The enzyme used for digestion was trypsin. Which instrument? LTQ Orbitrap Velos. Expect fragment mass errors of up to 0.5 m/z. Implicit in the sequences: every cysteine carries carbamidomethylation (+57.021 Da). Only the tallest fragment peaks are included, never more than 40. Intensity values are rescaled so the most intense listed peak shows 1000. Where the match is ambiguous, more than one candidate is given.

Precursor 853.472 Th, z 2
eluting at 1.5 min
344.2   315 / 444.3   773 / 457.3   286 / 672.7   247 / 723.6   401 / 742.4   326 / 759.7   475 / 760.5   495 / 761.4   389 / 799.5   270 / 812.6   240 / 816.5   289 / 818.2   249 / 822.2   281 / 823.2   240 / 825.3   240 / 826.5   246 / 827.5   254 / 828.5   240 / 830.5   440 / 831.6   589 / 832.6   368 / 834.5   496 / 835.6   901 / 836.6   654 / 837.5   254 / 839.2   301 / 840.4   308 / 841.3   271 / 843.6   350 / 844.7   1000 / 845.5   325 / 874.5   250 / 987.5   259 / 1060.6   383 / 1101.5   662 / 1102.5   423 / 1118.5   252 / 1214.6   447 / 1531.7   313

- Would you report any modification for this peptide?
  No modifications to list.

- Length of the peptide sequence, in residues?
  A total of 14 residues.

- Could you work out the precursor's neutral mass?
  With 1.00728 as the proton mass, (m/z − 1.00728) × 2 = 1704.929 Da.

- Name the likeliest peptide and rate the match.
  1. FITIINNMLSDIRR (prob. 99%)

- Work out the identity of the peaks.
  precursor-18^2	844.7
y3	444.3
y12^2	723.6
b9	1060.6
y6-17	742.4
b3-18	344.2
b13	1531.7
b7	816.5
b4-18	457.3
b7-17	799.5
y8-17	987.5
y9	1118.5
y11^2	672.7

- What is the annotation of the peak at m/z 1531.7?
  Peak at m/z 1531.7, assigned b13: the first 13 residues (FITIINNMLSDIR), charge 1+.

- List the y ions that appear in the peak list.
  y3, y9, y11 and y12.